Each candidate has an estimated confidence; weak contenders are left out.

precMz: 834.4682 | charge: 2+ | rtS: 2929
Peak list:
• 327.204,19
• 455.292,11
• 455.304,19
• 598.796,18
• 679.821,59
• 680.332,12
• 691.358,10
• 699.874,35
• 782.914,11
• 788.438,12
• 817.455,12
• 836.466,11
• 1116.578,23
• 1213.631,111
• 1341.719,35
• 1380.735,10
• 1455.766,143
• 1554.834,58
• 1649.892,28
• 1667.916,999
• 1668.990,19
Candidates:
#1 IVGGKPGNSPWTVSLR (high)
Modifications: none | Precursor mass error: +3.8 ppm | Matched intensity: 89% | Bond coverage: 7 of 15 | Precursor neutral mass: 1666.922 Da | Residues whose order the peaks leave open: G7-S14, L15-R16
Identified fragments:
* 327.204 = b4
* 455.292 = b5
* 598.796 = y11-NH3++
* 691.358 = y13-NH3++
* 699.874 = y13++
* 1116.578 = y10
* 1213.631 = y11
* 1341.719 = y12
* 1380.735 = b14
* 1455.766 = y14
* 1554.834 = y15
* 1667.916 = parent

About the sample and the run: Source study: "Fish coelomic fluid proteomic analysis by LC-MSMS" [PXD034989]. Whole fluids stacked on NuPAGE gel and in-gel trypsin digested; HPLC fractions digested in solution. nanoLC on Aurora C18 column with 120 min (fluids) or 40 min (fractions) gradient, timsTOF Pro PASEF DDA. Digest: trypsin. Acquisition instrument: timsTOF Pro.